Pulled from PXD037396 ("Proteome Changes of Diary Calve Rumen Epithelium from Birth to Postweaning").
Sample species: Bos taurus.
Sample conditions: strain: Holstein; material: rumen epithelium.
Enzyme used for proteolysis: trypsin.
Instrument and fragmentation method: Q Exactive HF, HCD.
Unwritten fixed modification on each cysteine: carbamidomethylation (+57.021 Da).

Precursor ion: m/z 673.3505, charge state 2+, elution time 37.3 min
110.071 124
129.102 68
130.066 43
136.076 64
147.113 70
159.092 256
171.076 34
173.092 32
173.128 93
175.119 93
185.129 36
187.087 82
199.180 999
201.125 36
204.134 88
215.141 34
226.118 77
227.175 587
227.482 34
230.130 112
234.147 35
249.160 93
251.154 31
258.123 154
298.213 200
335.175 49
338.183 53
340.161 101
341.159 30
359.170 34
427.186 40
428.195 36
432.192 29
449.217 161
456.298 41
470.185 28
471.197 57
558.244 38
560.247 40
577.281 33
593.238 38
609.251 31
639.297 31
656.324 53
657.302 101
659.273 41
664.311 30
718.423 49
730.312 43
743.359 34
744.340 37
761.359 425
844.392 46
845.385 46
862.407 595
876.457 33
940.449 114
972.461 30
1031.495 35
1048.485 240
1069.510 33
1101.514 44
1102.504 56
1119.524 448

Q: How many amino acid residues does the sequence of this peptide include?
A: It contains 12 residues.

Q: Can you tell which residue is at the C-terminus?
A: The residue is lysine (K).

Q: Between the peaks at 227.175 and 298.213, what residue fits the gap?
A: Spacing 71.038 -> alanine (A), residue mass 71.037.

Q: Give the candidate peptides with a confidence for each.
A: LIAWTSPQNMGK (almost certain, 99%)

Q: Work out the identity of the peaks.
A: 129.10: y1-H2O, 147.11: y1, 159.09: Imm-W, 185.13: internal-IA, 199.18: a2, 204.13: y2, 226.12: internal-PQ, 227.18: b2, 230.13: internal-AW-CO, 258.12: internal-AW, 298.21: b3, 335.18: y3, 340.16: internal-PQN, 341.16: internal-AWT-H2O, 359.17: internal-AWT, 432.19: y4-NH3, 449.22: y4, 560.25: y5-NH3, 577.28: y5, 657.30: y6-NH3, 744.34: y7-NH3, 761.36: y7, 844.39: y8-H2O, 845.39: y8-NH3, 862.41: y8, 1048.49: y9, 1101.51: y10-H2O, 1102.50: y10-NH3, 1119.52: y10

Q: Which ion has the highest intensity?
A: m/z 199.180, ion a2, the first 2 residues (LI), charge 1+, minus CO.

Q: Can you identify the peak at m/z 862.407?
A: m/z 862.407 is labelled y8, which refers to the last 8 residues (TSPQNMGK), charge 1+.

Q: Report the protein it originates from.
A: Serpin domain-containing protein (LOC786410, F1MMS7), residues 299 to 310; number of other genes with the same peptide: 2.

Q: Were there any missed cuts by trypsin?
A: There are none.